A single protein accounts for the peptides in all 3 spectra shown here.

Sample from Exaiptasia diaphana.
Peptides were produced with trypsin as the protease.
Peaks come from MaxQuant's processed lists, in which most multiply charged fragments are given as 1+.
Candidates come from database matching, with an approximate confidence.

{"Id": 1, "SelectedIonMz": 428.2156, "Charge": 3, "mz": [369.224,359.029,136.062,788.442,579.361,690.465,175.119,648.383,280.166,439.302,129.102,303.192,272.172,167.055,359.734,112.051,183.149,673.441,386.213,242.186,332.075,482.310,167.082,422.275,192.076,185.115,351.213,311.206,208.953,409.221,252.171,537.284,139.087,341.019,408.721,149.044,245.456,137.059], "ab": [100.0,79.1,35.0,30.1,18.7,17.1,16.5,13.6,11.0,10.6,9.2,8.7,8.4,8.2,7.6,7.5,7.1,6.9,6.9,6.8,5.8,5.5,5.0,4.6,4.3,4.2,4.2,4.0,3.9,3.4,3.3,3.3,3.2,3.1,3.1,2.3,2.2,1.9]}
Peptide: KLS[+79.9663]KS[+79.9663]PLPPR
Reliability: 0.99
Peak annotations: 175.12: y1, 185.12: y3++, 242.19: b2, 272.17: y2, 311.21: b3-H3PO4, 351.21: y3-H2O, 369.22: y3, 408.72: b7-H3PO4++, 439.30: b4-H3PO4, 482.31: y4, 537.28: b4, 579.36: y5, 648.38: y6-H3PO4

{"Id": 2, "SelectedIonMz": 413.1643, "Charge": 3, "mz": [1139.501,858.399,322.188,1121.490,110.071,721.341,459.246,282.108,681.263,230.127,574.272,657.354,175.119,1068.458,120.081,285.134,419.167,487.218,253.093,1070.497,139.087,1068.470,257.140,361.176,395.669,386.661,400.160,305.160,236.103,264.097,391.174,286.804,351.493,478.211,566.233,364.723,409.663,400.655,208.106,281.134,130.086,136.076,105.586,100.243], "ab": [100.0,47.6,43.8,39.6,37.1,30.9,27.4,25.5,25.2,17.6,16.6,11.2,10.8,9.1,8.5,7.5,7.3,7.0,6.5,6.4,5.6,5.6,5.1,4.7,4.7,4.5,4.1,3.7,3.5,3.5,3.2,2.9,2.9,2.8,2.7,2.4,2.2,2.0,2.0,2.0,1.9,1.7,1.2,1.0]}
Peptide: S[+79.9663]PDHFDHFR
Reliability: 0.99
Peak annotations: 110.07: immonium H, 120.08: immonium F, 175.12: y1, 230.13: y3++, 253.09: internal DH, 257.14: internal HF-CO, 282.11: b3-H3PO4, 285.13: internal HF, 286.80: y6+++, 305.16: y2-NH3, 322.19: y2, 361.18: y5++, 400.16: internal DHF, 409.66: b7-H3PO4++, 419.17: b4-H3PO4, 459.25: y3, 478.21: y7-H2O++, 487.22: y7++, 566.23: b5-H3PO4, 574.27: y4, 681.26: b6-H3PO4, 721.34: y5, 858.40: y6

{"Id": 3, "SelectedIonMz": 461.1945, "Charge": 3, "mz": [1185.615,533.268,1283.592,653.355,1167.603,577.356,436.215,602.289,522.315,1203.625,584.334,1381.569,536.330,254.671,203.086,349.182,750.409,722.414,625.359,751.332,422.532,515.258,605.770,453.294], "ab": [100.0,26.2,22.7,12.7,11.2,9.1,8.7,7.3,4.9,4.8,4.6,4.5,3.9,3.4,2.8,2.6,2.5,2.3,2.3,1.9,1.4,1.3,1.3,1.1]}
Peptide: RKVS[+79.9663]MS[+79.9663]PSSSR
Reliability: 0.99
Peak annotations: 349.18: y3, 436.22: y4, 453.29: b4-H3PO4, 515.26: y5-H2O, 533.27: y5, 584.33: b5-H3PO4, 602.29: y6-H3PO4, 751.33: b6-H3PO4, 1381.57: precursor

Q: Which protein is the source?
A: CWF21 domain-containing protein (A0A913WSW5).

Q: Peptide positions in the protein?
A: KLSKSPLPPR (515-524), RKVSMSPSSSR (578-588), SPDHFDHFR (814-822).

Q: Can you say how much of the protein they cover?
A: 3% coverage, from 30 of 1190 residues.